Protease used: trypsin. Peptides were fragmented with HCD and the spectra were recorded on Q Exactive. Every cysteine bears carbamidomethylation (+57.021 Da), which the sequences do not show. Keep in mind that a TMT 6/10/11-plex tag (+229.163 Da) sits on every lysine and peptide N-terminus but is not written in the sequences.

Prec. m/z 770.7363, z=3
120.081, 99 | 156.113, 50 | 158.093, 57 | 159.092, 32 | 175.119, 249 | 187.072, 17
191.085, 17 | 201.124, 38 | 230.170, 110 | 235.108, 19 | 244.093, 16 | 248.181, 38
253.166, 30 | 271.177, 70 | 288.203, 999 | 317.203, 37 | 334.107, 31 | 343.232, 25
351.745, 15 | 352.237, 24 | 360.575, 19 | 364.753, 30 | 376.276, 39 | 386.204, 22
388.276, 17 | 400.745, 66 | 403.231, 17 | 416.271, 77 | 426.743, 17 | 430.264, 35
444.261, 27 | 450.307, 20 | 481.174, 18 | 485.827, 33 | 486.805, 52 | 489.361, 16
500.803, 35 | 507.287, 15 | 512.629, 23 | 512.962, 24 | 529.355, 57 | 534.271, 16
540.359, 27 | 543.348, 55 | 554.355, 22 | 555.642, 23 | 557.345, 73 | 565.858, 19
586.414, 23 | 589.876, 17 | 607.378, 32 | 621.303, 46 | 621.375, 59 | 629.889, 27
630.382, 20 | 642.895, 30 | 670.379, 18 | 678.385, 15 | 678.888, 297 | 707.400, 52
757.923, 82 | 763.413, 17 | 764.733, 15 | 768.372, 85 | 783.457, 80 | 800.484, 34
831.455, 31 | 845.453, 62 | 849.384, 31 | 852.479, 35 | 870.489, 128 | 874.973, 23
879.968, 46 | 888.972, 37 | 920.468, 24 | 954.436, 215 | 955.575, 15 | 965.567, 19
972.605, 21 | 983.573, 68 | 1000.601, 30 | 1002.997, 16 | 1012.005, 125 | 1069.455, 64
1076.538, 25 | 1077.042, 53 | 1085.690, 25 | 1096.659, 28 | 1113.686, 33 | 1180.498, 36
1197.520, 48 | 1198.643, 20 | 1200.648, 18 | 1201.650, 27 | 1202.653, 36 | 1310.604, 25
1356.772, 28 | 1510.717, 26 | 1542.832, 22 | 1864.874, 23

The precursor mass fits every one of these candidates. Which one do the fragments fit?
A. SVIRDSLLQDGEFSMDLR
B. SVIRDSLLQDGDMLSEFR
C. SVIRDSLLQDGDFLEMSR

Choice A, SVIRDSLLQDGEFSMDLR. How many b and y ions match? 30 for A, 21 for B and 21 for C.

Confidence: near certain
Matched peaks:
immonium F	120.081
y_1-NH3	158.093
y_1	175.119
int. GE	187.072
int. SL	201.124
intact tag	230.170
int. FS	235.108
int. QD	244.093
y_2-NH3	271.177
y_2	288.203
b_1	317.203
int. SMD	334.107
b_4 2+	343.232
y_3-NH3	386.204
a_2	388.276
b_5 2+	400.745
y_3	403.231
b_2	416.271
b_6 2+	444.261
int. FSMD	481.174
b_7 2+	500.803
b_3	529.355
y_4	534.271
b_8 2+	557.345
y_5	621.303
b_9 2+	621.375
b_10-NH3 2+	670.379
b_10 2+	678.888
b_11 2+	707.400
b_12-NH3 2+	763.413
prec-H2O 3+	764.733
y_6	768.372
b_5-NH3	783.457
b_5	800.484
b_13 2+	845.453
b_6-NH3	870.489
b_14-H2O 2+	879.968
b_14 2+	888.972
y_8	954.436
a_7	972.605
b_7-NH3	983.573
b_7	1000.601
b_16-H2O 2+	1002.997
b_16 2+	1012.005
y_9	1069.455
a_8	1085.690
b_8-NH3	1096.659
b_8	1113.686
y_10-NH3	1180.498
y_10	1197.520
y_11	1310.604
b_10	1356.772
y_13	1510.717
b_12	1542.832